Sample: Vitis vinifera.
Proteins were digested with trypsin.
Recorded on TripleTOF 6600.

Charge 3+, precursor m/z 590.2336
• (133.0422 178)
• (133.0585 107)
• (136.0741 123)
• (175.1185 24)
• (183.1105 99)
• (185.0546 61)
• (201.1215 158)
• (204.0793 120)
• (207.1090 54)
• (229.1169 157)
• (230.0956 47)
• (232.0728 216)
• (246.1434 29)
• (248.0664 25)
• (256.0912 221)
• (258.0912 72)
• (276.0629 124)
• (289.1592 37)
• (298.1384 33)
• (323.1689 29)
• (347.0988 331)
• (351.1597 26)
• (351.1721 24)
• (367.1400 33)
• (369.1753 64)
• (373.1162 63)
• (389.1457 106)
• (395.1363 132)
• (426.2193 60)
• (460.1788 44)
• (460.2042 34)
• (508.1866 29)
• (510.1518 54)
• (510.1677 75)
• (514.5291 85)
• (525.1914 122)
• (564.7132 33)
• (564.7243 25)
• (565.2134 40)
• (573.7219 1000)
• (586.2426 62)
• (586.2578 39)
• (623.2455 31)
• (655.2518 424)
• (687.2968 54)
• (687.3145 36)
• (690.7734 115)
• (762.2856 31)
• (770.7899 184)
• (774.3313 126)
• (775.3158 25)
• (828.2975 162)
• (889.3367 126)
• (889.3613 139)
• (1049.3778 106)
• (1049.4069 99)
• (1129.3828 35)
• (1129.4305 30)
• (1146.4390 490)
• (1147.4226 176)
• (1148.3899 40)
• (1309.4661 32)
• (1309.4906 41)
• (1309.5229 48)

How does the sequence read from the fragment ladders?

Precursor m/z 590.2336 at 3+ works out to 1767.679 Da neutral mass.

Starting from water plus a proton (19.018), the y series reads from the C-terminus:
y1 175.1185: +156.1007 = R
y2 289.1592: +114.0407 = N
y3 426.2193: +137.0601 = H
y4 586.2578: +160.0385 = C(+57.02)
y5 687.2968: +101.0390 = T
y6 774.3313: +87.0345 = S
y7 889.3613: +115.0300 = D
y8 1049.3778: +160.0165 = C(+57.02)
y9 1146.4390: +97.0612 = P
y10 1309.4906: +163.0516 = Y
Taking the last y ion from MH+ leaves 459.20 = an unresolved gap

b ladder, read from the N-terminal end, beginning with a proton (1.007):
b2 229.1169: +228.1096 = possibly D + L/I, or E + V, or M + P (order not shown)
b3 389.1457: +160.0288 = C(+57.02)
b4 460.1788: +71.0331 = A
b5 623.2455: +163.0667 = Y

The steps fix {228.1096}C[Carbamidomethyl]AYPC[Carbamidomethyl]DSTC[Carbamidomethyl]HNR, where a mass stands for residues that they leave open.

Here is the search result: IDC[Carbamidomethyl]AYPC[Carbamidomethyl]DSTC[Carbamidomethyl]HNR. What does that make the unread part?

Gap 228.1096 -> ID (228.111)
Calculated mass 1767.676 Da; observed 1767.679 Da.

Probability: 99%
Peak labels:
imm C(cam) 133.04
imm Y 136.07
y_1 175.12
a_2 201.12
C[Carbamidomethyl]A-CO internal 204.08
b_2 229.12
PC[Carbamidomethyl]-CO internal 230.10
C[Carbamidomethyl]A internal 232.07
DC[Carbamidomethyl]-CO internal 248.07
PC[Carbamidomethyl] internal 258.09
DC[Carbamidomethyl] internal 276.06
y_2 289.16
DC[Carbamidomethyl]A internal 347.10
PC[Carbamidomethyl]D internal 373.12
b_3 389.15
C[Carbamidomethyl]AY internal 395.14
y_3 426.22
b_4 460.18
DC[Carbamidomethyl]AY internal 510.17
y_8++ 525.19
y_9-H2O++ 564.72
y_9-NH3++ 565.21
y_9++ 573.72
y_4 586.26
b_5 623.25
y_10++ 655.25
y_5 687.30
y_11++ 690.77
y_12-NH3++ 762.29
y_12++ 770.79
y_6 774.33
y_13++ 828.30
y_7 889.36
y_8 1049.38
y_9-NH3 1129.43
y_9 1146.44
y_10 1309.49